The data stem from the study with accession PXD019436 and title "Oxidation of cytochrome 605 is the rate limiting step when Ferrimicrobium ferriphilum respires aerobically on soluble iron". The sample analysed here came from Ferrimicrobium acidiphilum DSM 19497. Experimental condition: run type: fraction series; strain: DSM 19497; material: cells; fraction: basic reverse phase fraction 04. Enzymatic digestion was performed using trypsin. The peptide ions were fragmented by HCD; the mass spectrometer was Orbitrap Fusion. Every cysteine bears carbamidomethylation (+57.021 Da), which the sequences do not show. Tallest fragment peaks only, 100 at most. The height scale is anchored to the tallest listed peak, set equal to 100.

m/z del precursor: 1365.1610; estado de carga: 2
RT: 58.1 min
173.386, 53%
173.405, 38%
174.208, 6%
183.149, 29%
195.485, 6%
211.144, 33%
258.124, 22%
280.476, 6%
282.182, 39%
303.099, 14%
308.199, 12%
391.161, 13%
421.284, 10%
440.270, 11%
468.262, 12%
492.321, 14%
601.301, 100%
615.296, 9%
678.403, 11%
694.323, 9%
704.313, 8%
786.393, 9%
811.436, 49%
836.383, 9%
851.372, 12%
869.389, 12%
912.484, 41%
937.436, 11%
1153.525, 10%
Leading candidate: SYSPTWFTYNELSQITPLPIAWD, 60%
Peaks accounted for:
| m/z | ion |
|---|---|
| 391.161 | y3 |
| 601.301 | y5 |
| 811.436 | y7 |
| 912.484 | y8 |
| 869.389 | b7 |
| 704.313 | b6-H2O |
| 851.372 | b7-H2O |
| 282.182 | internal PIA |
| 308.199 | internal PLP |
| 421.284 | internal PLPI |
| 468.262 | internal PIAW |
| 492.321 | internal PLPIA |
| 678.403 | internal PLPIAW |